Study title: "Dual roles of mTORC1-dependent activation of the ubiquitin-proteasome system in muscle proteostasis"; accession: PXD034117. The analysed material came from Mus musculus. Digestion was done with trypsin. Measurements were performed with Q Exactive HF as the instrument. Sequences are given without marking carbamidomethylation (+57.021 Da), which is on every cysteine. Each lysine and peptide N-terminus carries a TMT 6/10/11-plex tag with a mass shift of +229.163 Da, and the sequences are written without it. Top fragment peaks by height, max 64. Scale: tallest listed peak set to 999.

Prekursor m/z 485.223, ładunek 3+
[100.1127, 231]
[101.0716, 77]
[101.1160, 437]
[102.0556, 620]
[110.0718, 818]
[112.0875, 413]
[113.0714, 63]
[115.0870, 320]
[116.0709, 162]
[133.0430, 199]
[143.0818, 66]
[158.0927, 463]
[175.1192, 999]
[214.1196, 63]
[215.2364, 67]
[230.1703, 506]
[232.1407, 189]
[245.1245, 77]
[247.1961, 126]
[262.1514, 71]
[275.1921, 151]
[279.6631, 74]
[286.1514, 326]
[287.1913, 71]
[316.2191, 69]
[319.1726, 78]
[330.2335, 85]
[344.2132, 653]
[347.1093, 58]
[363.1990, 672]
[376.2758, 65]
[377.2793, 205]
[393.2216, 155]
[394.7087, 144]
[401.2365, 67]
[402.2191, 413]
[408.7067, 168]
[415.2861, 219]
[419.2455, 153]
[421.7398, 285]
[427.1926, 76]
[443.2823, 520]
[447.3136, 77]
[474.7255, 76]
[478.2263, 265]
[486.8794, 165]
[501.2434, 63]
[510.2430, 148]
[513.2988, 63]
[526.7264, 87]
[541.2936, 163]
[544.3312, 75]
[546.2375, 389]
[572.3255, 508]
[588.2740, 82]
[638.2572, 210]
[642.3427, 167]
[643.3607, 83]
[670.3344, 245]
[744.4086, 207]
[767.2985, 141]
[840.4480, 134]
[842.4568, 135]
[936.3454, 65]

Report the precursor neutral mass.
A neutral mass of 1452.647 Da follows from (m/z − 1.00728) × 3.

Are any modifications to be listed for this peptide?
The answer is no.

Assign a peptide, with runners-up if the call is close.
GDREECDTSR
Posterior probability: 99%

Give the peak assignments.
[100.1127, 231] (?)
[101.0716, 77] (?)
[101.1160, 437] (?)
[102.0556, 620] (imm E)
[110.0718, 818] (?)
[112.0875, 413] (imm R-NH3)
[113.0714, 63] (?)
[115.0870, 320] (?)
[116.0709, 162] (?)
[133.0430, 199] (imm C(cam))
[143.0818, 66] (?)
[158.0927, 463] (y1-NH3)
[175.1192, 999] (y1)
[214.1196, 63] (?)
[215.2364, 67] (?)
[230.1703, 506] (whole tag)
[232.1407, 189] (?)
[245.1245, 77] (y2-NH3)
[247.1961, 126] (?)
[262.1514, 71] (y2)
[275.1921, 151] (?)
[279.6631, 74] (b3++)
[286.1514, 326] (?)
[287.1913, 71] (b1)
[316.2191, 69] (?)
[319.1726, 78] (?)
[330.2335, 85] (?)
[344.2132, 653] (?)
[347.1093, 58] (?)
[363.1990, 672] (y3)
[376.2758, 65] (?)
[377.2793, 205] (?)
[393.2216, 155] (?)
[394.7087, 144] (?)
[401.2365, 67] (?)
[402.2191, 413] (b2)
[408.7067, 168] (b5++)
[415.2861, 219] (?)
[419.2455, 153] (?)
[421.7398, 285] (?)
[427.1926, 76] (?)
[443.2823, 520] (?)
[447.3136, 77] (?)
[474.7255, 76] (?)
[478.2263, 265] (y4)
[486.8794, 165] (?)
[501.2434, 63] (?)
[510.2430, 148] (?)
[513.2988, 63] (?)
[526.7264, 87] (y8++)
[541.2936, 163] (b3-NH3)
[544.3312, 75] (?)
[546.2375, 389] (b7++)
[572.3255, 508] (?)
[588.2740, 82] (?)
[638.2572, 210] (y5)
[642.3427, 167] (?)
[643.3607, 83] (?)
[670.3344, 245] (b4-NH3)
[744.4086, 207] (?)
[767.2985, 141] (y6)
[840.4480, 134] (?)
[842.4568, 135] (?)
[936.3454, 65] (?)

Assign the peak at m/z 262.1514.
The m/z 262.1514 peak is y2, meaning the last 2 residues (SR), charge 1+.

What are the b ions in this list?
b1, b2, b3, b5 and b7.

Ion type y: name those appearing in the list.
y1, y2, y3, y4, y5, y6 and y8.